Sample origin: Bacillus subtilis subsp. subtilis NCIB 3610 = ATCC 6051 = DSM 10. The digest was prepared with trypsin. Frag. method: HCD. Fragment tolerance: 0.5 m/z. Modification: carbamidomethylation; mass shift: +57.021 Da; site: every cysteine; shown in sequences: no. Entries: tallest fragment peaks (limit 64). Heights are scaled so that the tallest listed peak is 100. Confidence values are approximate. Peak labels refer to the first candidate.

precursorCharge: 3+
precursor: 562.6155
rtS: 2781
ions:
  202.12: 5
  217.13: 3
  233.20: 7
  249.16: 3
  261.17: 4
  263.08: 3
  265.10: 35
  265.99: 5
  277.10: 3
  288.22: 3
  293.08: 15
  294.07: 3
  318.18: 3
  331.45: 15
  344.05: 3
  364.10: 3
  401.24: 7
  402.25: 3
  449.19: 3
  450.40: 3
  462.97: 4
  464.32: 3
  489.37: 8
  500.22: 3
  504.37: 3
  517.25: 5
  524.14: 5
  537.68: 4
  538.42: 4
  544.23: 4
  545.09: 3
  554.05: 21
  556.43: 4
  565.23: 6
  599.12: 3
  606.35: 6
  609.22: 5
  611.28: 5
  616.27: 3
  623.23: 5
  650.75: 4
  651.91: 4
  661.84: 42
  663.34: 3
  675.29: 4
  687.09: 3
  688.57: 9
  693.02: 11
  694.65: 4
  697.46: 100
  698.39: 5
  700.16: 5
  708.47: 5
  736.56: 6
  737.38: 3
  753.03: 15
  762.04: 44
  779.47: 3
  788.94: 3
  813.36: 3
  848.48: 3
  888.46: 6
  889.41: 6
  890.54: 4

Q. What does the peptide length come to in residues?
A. 13 residues in total.

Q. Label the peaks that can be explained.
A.
y2 331.45
y3 517.25
y4 616.27
y7++ 489.37
y8++ 554.05
y10++ 661.84
y11++ 697.46
y12++ 762.04
b2 293.08
b3 364.10
y11-H2O++ 688.57
y12-H2O++ 753.03
a2 265.10

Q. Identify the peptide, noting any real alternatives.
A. YEATDEFLTVWRR, firm, 99%

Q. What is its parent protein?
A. Alkanesulfonate monooxygenase (ssuD, P40402), residues 127 to 139.

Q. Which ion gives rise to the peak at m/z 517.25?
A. The m/z 517.25 peak is y3, meaning the last 3 residues (WRR), charge 1+.

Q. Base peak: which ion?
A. m/z 697.46 is labelled y11++, which refers to the last 11 residues (ATDEFLTVWRR), charge 2+.